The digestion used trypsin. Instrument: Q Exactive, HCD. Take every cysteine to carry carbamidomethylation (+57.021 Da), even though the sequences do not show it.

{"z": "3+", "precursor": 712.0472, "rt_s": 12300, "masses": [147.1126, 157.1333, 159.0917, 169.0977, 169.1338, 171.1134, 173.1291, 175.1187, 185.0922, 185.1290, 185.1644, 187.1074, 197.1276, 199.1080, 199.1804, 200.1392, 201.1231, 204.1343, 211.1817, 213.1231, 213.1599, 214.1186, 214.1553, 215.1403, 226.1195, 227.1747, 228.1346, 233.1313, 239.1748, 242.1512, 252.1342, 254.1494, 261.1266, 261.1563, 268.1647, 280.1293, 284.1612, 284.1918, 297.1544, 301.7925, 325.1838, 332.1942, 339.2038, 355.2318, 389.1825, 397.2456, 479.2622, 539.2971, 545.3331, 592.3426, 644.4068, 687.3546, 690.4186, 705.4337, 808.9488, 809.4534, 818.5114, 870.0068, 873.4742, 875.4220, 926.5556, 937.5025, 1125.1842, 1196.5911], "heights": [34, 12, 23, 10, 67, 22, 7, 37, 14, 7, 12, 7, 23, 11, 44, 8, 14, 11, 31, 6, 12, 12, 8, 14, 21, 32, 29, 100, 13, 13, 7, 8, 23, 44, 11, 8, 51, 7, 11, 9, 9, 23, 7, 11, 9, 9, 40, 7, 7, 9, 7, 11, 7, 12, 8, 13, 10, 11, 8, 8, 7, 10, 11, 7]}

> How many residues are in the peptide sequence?
Length: 18 residues.

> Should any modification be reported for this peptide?
Yes, the peptide has oxidation on M1.

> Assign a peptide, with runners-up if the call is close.
M[+15.9949]LQEDELRDAVLLLFANK
Confidence in the match: 99%

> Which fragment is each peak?
  147.1126 y1
  197.1276 b2-CH4SO
  233.1313 a2
  261.1266 b2
  261.1563 y2
  325.1838 b3-CH4SO
  332.1942 y3
  389.1825 b3
  479.2622 y4
  592.3426 y5
  705.4337 y6
  808.9488 y14++
  809.4534 y14++ isotope
  818.5114 y7
  873.4742 y15++
  937.5025 b16++

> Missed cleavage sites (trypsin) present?
It contains 1, located after R8.